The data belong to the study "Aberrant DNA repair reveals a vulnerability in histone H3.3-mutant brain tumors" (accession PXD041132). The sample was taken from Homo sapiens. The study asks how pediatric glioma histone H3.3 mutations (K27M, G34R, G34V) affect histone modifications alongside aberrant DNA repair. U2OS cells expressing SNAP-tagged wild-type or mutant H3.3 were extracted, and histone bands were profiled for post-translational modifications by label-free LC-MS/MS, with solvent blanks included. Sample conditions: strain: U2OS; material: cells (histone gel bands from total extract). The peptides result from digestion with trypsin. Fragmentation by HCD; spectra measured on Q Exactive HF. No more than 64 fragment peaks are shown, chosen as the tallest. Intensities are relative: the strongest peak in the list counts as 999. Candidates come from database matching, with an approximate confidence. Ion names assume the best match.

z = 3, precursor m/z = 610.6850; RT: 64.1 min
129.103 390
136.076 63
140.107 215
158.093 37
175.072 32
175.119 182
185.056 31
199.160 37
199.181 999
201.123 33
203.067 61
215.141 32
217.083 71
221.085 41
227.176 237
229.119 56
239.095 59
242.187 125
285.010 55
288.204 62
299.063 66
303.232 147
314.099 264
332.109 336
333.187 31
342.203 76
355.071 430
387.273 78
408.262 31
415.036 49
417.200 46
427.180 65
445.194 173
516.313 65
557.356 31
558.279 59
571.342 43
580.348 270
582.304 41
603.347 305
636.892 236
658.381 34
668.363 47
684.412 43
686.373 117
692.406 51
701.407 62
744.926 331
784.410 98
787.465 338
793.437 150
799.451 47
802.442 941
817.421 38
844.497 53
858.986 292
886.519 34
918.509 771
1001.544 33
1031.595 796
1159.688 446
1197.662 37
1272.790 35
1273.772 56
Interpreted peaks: 175.119 = y1 +R, 288.204 = y2 +L, 387.273 = y3 +V, 516.313 = y4 +E, 603.347 = y5 +S, 787.465 = y6 +K[Propionyl], 918.509 = y7 +M, 1031.595 = y8 +I, 1159.688 = y9 +K, 580.348 = y9^2+, 636.892 = y10^2+ +I, 701.407 = y11^2+ +E, 744.926 = y12^2+ +S, 802.442 = y13^2+ +D, 858.986 = y14^2+ +L, 227.176 = b2 +LL, 342.203 = b3 +D, 558.279 = b5 +SE, 799.451 = b7 +IK, 158.093 = y1-17, 571.342 = y9-18^2+, 692.406 = y11-18^2+, 793.437 = y13-18^2+, 199.181 = a2, 175.072 = DS-28 internal, 185.056 = DS-18 internal, 201.123 = LD-28 internal, 203.067 = DS internal, 217.083 = SE internal, 229.119 = LD internal, 242.187 = IK internal, 314.099 = DSE-18 internal, 332.109 = DSE internal, 445.194 = LDSE internal
ID: LLDSEIKIMK[Propionyl]SEVLR
Estimated confidence: 0.90
Elemental formula: C81H144N20O25S
Calculated mass: 1829.0332 Da
Share of listed intensity explained: 77%
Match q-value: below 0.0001
Measured neutral mass: 1829.033 Da